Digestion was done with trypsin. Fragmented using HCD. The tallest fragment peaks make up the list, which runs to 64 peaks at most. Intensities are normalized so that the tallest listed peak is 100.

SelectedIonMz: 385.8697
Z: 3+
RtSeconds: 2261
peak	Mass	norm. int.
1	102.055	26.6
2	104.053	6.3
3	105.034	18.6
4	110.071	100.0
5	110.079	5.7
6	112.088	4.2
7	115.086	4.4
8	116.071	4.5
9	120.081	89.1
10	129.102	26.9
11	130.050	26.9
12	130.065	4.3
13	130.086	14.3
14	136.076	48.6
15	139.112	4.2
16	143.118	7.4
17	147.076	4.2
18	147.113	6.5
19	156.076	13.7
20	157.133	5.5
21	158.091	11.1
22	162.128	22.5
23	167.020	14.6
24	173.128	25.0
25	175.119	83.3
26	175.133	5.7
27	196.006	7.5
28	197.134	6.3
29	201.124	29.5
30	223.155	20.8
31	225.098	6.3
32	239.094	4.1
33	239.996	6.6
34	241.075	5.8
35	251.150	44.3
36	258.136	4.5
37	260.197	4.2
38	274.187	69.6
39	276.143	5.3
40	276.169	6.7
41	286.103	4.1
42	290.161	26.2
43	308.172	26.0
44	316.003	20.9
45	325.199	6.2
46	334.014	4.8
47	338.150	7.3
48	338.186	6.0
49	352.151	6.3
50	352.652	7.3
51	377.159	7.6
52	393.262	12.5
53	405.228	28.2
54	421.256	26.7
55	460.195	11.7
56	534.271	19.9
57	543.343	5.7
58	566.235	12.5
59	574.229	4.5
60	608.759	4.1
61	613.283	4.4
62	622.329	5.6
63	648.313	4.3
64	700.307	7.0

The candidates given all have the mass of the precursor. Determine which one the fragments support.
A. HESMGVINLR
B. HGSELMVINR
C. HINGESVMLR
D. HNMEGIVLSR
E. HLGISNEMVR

E; HLGISNEMVR. Number of matched b and y ions: 1 for A, 1 for B, 2 for C, 1 for D and 9 for E.

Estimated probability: 99%
Ions assigned: 102.055 -> immonium E | 104.053 -> immonium M | 110.071 -> immonium H | 112.088 -> immonium R-NH3 | 158.091 -> y1-NH3 | 173.128 -> int. IS-CO | 175.119 -> y1 | 201.124 -> int. IS | 223.155 -> a2 | 251.150 -> b2 | 274.187 -> y2 | 290.161 -> b3-H2O | 308.172 -> b3 | 393.262 -> a4 | 405.228 -> y3 | 421.256 -> b4 | 534.271 -> y4 | 622.329 -> b6 | 648.313 -> y5